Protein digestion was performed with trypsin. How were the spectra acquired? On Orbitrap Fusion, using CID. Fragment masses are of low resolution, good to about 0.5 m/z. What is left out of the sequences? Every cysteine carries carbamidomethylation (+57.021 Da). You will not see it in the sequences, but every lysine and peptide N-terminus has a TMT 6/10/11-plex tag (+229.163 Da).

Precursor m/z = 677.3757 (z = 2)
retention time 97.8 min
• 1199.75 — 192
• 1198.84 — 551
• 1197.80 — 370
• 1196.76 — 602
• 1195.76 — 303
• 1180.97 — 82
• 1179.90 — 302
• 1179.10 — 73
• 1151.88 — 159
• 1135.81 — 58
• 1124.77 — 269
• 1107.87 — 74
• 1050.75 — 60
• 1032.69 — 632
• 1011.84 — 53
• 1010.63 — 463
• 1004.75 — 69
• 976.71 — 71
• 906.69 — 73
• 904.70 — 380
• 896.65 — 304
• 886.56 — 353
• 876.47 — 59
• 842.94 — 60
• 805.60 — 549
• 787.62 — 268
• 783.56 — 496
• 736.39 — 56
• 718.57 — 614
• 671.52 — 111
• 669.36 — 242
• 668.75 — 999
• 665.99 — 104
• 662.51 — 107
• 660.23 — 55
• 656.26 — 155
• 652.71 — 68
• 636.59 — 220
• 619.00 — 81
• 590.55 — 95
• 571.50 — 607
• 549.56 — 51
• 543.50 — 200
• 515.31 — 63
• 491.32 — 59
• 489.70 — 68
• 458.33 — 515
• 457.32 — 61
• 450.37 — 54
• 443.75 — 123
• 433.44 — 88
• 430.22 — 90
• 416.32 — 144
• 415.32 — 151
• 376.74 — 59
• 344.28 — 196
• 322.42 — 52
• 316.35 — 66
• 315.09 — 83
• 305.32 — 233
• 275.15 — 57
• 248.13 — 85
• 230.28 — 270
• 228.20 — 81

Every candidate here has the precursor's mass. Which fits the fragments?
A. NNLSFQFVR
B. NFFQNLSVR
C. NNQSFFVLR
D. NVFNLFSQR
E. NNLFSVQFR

Answer: E

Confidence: near certain
Fragment matches:
ion	m/z
y2-NH3	305.32
a1	316.35
y2	322.42
b1	344.28
y3-NH3	433.44
y3	450.37
b2	458.33
a3	543.50
y4	549.56
b3	571.50
y5	636.59
parent-H2O^2	668.75
parent-NH3^2	669.36
b4	718.57
y6	783.56
b5-H2O	787.62
b5	805.60
y7	896.65
b6	904.70
a7	1004.75
y8	1010.63
b7	1032.69
b8	1179.90
b8+i	1180.97